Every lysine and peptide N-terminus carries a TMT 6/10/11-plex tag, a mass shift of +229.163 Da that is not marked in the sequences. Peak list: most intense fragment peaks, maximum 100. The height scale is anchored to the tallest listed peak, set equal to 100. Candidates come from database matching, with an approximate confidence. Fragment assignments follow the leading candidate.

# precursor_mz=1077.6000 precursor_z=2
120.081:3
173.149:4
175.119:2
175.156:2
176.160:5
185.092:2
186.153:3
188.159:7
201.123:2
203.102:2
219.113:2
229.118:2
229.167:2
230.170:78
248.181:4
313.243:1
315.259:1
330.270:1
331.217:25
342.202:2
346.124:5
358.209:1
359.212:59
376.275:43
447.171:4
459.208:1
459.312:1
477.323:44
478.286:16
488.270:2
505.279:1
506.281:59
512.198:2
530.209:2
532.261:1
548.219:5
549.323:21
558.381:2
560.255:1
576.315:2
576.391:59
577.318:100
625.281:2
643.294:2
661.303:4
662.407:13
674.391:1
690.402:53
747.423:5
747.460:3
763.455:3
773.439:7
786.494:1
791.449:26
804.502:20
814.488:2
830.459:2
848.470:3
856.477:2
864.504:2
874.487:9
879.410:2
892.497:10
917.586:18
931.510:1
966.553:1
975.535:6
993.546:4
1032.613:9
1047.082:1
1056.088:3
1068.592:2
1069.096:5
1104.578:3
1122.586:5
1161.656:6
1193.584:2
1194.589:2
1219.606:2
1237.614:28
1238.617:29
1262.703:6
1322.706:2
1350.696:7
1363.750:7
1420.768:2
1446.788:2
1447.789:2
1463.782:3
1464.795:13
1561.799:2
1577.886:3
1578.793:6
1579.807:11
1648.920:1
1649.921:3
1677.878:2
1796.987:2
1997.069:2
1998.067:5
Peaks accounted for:
376.275  y1 +K
477.323  y2 +T
576.391  y3 +V
804.502  y5 +LD
917.586  y6 +I
1032.613  y7 +D
1161.656  y8 +E
1262.703  y9 +T
1363.750  y10 +T
1464.795  y11 +T
1577.886  y12 +I
1648.920  y13 +A
359.212  b1 +E
506.281  b2 +F
577.318  b3 +A
690.402  b4 +I
791.449  b5 +T
892.497  b6 +T
993.546  b7 +T
1122.586  b8 +E
1237.614  b9 +D
1350.696  b10 +I
1463.782  b11 +L
1677.878  b13 +DV
459.312  y2-H2O
558.381  y3-H2O
674.391  y4-NH3
786.494  y5-H2O
1446.788  y11-H2O
488.270  b2-H2O
773.439  b5-H2O
874.487  b6-H2O
975.535  b7-H2O
1104.578  b8-H2O
1219.606  b9-H2O
331.217  a1
478.286  a2
549.323  a3
662.407  a4
763.455  a5
864.504  a6
1322.706  a10
1068.592  parent-H2O(2+)
1069.096  parent-NH3(2+)
185.092  int. TT-H2O
201.123  int. VT
203.102  int. TT
219.113  int. FA
229.118  int. DI
342.202  int. DIL
346.124  int. TED
447.171  int. TTED
459.208  int. TEDI
120.081  imm F
230.170  whole tag
1238.617  b9 M+1
1447.789  y11-H2O M+1
Candidates:
- EFAITTTEDILDVTK - near certain, 99%
Mods: only the fixed ones
Molecular formula: C91[13C]8H162N18[15N]2O32
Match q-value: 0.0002
Protein: Titin (sls, Q9I7U4)
Position in protein: 6019-6033
Organism: Drosophila melanogaster

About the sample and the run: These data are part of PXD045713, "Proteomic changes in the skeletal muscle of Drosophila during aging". The sample originates from Drosophila melanogaster. Recorded for this sample: run type: fraction series; strain: w1118; material: thorax (skeletal muscle), male; mixed conditions: age 1 week and 8 weeks; fraction: 14. Proteins were subjected to digestion with trypsin. How were the spectra acquired? On Orbitrap Fusion, using HCD.